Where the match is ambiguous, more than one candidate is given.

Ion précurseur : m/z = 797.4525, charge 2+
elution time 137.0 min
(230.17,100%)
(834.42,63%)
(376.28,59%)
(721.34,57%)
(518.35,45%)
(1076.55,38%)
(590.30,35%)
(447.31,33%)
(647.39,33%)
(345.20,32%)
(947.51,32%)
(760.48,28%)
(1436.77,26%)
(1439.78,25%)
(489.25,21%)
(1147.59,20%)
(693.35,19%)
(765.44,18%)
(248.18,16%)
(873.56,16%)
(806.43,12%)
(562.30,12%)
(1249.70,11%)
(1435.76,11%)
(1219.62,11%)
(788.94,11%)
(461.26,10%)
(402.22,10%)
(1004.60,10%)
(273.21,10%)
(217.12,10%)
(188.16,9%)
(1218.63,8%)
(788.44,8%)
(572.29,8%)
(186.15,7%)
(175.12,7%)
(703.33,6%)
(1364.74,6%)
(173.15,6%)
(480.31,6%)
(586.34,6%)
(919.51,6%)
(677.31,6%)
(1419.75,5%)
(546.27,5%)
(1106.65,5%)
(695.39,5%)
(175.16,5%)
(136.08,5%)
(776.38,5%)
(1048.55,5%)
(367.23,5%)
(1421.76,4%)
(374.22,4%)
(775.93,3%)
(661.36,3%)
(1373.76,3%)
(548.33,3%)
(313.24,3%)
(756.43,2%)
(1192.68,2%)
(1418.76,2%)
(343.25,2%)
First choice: [TMT6plex]-DGSTMLIEAAK[TMT6plex] [0.99]
Mods: a TMT 6/10/11-plex tag on the N-terminus and a TMT 6/10/11-plex tag on K11; Elemental formula: C63[13C]8H122N14[15N]2O22S
Identified fragments: 376.28 -> y(1) | 447.31 -> y(2) | 518.35 -> y(3) | 647.39 -> y(4) | 760.48 -> y(5) | 873.56 -> y(6) | 1004.60 -> y(7) | 1192.68 -> y(9) | 1249.70 -> y(10) | 345.20 -> b(1) | 402.22 -> b(2) | 489.25 -> b(3) | 590.30 -> b(4) | 721.34 -> b(5) | 834.42 -> b(6) | 947.51 -> b(7) | 1076.55 -> b(8) | 1147.59 -> b(9) | 1218.63 -> b(10) | 572.29 -> b(4)-H2O | 703.33 -> b(5)-H2O | 374.22 -> a(2) | 461.26 -> a(3) | 562.30 -> a(4) | 693.35 -> a(5) | 806.43 -> a(6) | 919.51 -> a(7) | 1048.55 -> a(8) | 788.44 -> p-H2O^2 | 788.94 -> p-NH3^2 | 230.17 -> cleaved tag

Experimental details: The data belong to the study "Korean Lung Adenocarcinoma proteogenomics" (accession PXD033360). The sample was taken from Homo sapiens. Sample details: material: lung tissue; clinical group: never-smoker lung adenocarcinoma without EGFR or ALK alteration; extract: tryptic peptides, high-pH reversed-phase fraction, global proteome; fraction: 10. Peptides were generated by digestion with trypsin. MS2 spectra: HCD, acquired on Q Exactive.